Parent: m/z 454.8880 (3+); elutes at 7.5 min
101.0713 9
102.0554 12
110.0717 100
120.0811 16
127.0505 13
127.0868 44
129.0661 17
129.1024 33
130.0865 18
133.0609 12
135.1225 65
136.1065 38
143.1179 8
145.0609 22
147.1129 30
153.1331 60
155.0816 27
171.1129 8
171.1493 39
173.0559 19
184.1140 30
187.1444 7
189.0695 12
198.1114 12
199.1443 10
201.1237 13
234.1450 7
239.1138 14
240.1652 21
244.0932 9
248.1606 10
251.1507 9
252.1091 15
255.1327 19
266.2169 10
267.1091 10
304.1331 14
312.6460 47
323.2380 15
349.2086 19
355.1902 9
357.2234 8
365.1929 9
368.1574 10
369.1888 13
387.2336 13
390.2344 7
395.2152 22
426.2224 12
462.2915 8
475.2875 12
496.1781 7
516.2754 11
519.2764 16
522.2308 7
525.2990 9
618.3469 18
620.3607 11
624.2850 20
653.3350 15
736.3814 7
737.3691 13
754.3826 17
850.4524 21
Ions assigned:
133.06  y1 +N
395.22  b3 +RTH
198.11  b3^2
255.13  b4^2 +N
624.29  b5 +D
312.65  b5^2
737.37  b6 +I
369.19  b6^2
850.45  b7 +I
244.09  y2-H2O
496.18  y4-NH3
304.13  b5-NH3^2
365.19  IHN internal
102.06  imm. E
110.07  imm. H
Top candidate: RTHNDIIHNEN
Confidence in the match: 99%
Precursor mass error: -1.1 ppm
Share of listed intensity explained: 28%
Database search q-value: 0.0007
Taxon: Mus musculus
Measured neutral mass: 1361.642 Da

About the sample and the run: The sample is from Mus musculus. Sample details: treatment: germ-free. Proteolysis: trypsin. Fragmentation method: HCD.